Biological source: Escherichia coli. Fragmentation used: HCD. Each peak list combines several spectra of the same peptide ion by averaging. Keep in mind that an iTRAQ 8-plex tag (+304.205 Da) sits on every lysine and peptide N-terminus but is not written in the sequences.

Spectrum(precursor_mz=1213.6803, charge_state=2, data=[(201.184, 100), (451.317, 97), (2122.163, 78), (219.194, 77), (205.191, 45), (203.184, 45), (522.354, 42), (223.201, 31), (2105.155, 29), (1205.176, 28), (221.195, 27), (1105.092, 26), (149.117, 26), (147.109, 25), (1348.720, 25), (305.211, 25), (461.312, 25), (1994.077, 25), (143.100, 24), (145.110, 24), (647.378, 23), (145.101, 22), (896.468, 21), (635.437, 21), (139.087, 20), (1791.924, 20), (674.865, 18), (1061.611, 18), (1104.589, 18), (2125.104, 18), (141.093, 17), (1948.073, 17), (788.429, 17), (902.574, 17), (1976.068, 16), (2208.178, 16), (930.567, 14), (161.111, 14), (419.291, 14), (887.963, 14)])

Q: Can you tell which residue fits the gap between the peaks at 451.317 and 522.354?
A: With a residue mass of 71.037, alanine (A) matches the gap of 71.037.

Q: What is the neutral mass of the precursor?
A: It comes to 2425.346 Da, via (m/z − 1.00728) × 2.

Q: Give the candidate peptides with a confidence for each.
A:
1. RGELGIMGTELNSELAK (prob. 0.99)

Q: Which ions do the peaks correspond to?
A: [(305.211, "tag ion"), (451.317, "y1"), (461.312, "b1"), (522.354, "y2"), (635.437, "y3"), (647.378, "b3"), (674.865, "b10++"), (788.429, "b12++"), (887.963, "b14-NH3++"), (896.468, "b14++"), (902.574, "a6"), (930.567, "b6"), (1061.611, "b7"), (1205.176, "precursor-NH3++"), (1348.720, "b10"), (1791.924, "b14"), (1948.073, "a16"), (1976.068, "b16")]